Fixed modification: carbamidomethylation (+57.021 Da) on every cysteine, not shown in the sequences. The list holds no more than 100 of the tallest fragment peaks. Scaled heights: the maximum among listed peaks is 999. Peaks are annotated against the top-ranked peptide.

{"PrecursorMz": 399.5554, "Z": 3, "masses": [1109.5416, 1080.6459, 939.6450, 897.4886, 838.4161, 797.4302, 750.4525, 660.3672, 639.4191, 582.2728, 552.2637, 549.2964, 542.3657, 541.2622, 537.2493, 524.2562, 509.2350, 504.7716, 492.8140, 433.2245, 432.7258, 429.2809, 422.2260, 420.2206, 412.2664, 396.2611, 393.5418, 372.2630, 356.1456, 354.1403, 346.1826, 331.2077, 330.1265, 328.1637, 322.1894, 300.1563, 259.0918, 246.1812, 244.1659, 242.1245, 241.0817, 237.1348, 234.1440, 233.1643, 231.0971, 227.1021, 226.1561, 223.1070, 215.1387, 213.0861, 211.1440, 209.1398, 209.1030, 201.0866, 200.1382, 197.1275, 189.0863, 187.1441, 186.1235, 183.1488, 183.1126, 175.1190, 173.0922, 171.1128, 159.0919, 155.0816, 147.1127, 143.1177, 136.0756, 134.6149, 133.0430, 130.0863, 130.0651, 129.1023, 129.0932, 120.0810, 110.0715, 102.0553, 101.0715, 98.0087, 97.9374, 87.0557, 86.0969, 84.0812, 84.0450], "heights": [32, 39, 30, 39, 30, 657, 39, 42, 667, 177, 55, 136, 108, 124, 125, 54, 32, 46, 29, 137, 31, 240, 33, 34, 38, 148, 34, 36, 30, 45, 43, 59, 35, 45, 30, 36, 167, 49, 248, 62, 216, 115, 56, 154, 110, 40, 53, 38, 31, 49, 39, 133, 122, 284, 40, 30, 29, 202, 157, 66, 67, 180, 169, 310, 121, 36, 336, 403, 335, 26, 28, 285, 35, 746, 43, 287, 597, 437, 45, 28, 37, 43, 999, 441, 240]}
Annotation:
ion	m/z
imm. E-H2O	84.0450
imm. K-NH3	84.0812
imm. L/I	86.0969
imm. E	102.0553
y1-H2O	129.1023
y1-NH3	130.0863
a2	143.1177
y1	147.1127
b2	171.1128
y2-H2O	226.1561
y2	244.1659
b3	300.1563
internal EEP	356.1456
y3	372.2630
internal PLGK	396.2611
y4	429.2809
y9-H2O²⁺	504.7716
y5	542.3657
y10²⁺	549.2964
y6	639.4191
y7-H2O	750.4525
Match: VAEEEPLGKPK
Confidence: firm
PTMs: none
Formula: C53H89N13O18
Monoisotopic mass: 1195.6449 Da
Precursor error: -0.4 ppm
Explained intensity: 49%
Source protein: Sarcoplasmic reticulum histidine-rich calcium-binding protein (NEMVEDRAFT_v1g232294, A7RUU1)
Protein's organism: Nematostella vectensis
Neutral mass: 1195.644 Da

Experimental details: Biological source: Nematostella vectensis. Enzyme used for proteolysis: trypsin. Mass spectrometer: Q Exactive. Where isotope peaks gave a fragment's charge, it was converted to its singly charged m/z.